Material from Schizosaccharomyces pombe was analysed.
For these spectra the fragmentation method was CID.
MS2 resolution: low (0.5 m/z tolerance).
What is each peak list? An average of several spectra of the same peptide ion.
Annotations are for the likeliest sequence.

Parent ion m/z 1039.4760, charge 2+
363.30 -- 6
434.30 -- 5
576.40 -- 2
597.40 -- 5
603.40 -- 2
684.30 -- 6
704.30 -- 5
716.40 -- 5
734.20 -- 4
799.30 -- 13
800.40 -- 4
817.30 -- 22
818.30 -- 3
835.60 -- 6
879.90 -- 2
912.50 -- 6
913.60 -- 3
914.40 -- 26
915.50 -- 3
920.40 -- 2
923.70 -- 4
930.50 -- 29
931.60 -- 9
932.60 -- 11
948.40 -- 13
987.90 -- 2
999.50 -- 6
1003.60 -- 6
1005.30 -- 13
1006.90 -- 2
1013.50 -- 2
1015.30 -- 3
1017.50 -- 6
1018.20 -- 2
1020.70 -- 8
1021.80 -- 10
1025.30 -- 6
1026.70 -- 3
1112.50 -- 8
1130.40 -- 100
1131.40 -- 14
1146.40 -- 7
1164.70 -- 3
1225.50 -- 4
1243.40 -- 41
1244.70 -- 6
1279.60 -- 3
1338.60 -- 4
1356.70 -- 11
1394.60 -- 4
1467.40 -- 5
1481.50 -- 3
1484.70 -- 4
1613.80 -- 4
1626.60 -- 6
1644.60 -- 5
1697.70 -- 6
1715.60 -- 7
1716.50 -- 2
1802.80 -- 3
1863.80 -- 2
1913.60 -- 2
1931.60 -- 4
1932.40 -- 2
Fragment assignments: {"363.30": "y3 +SEK", "434.30": "y4 +A", "597.40": "y5 +Y", "684.30": "y6 +S", "799.30": "y7 +D", "914.40": "y8 +D", "1130.40": "y10 +SE", "1243.40": "y11 +L", "1356.70": "y12 +L", "1484.70": "y13 +Q", "1613.80": "y14 +E", "1863.80": "y16 +SY", "932.60": "y16^2", "835.60": "b7", "948.40": "b8 +L", "1164.70": "b10 +SE", "1279.60": "b11 +D", "1394.60": "b12 +D", "1481.50": "b13 +S", "1644.60": "b14 +Y", "1715.60": "b15 +A", "1802.80": "b16 +S", "1025.30": "y9-H2O", "1112.50": "y10-H2O", "1225.50": "y11-H2O", "1338.60": "y12-H2O", "576.40": "b5-H2O", "704.30": "b6-H2O", "817.30": "b7-H2O", "930.50": "b8-H2O", "1017.50": "b9-H2O", "1146.40": "b10-H2O", "1626.60": "b14-H2O", "1697.70": "b15-H2O", "920.40": "a8", "800.40": "y7 iso1", "915.50": "y8 iso1", "931.60": "b8-H2O iso1", "1131.40": "y10 iso1", "1716.50": "b15 iso1"}
Ranked matches:
- TISYEQLLSEDDSYASEK	99%
PTMs: none | Elemental formula: C89H136N20O37 | Calculated mass: 2076.9375 Da | Intensity explained: 80% | Cleavages seen: 13 of 17 | Protein match: Uncharacterized protein C16C4.02c (SPCC16C4.02c, O74447) | Taxon: Schizosaccharomyces pombe | Residues whose order the peaks leave open: T1-I2, S3-Y4, S9-E10, E17-K18